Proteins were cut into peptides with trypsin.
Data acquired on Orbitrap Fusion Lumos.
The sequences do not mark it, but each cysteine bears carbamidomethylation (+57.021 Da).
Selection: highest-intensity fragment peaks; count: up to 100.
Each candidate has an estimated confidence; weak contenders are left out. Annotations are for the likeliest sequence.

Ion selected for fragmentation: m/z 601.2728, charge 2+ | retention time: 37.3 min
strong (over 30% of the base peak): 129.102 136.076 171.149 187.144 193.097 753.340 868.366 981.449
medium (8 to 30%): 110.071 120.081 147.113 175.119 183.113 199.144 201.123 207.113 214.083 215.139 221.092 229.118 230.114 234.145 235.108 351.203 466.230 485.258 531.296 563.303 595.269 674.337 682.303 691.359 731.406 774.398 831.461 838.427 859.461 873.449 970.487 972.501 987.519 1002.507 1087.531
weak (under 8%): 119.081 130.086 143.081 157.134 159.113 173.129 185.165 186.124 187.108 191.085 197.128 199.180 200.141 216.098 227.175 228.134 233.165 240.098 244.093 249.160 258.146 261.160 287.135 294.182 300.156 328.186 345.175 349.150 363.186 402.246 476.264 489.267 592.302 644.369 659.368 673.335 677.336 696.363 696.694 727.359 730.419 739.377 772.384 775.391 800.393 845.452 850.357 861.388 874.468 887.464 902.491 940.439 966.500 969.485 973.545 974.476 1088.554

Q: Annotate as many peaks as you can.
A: 147.113 (y(1)), 294.182 (y(2)), 351.203 (y(3)), 466.230 (y(4)), 595.269 (y(5)), 682.303 (y(6)), 753.340 (y(7)), 868.366 (y(8)), 981.449 (y(9)), 221.092 (b(2)), 129.102 (y(1)-H2O), 130.086 (y(1)-NH3), 850.357 (y(8)-H2O), 193.097 (a(2)), 300.156 (IDA internal), 120.081 (immonium F), 136.076 (immonium Y)

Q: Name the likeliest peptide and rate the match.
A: GYIDASEDGFK
Estimated probability: 0.99
Other contenders: nothing close

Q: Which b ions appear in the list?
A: b2.

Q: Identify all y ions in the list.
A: y1, y2, y3, y4, y5, y6, y7, y8 and y9.

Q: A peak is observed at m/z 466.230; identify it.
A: The peak at m/z 466.230 belongs to y(4), i.e. the last 4 residues (DGFK), charge 1+.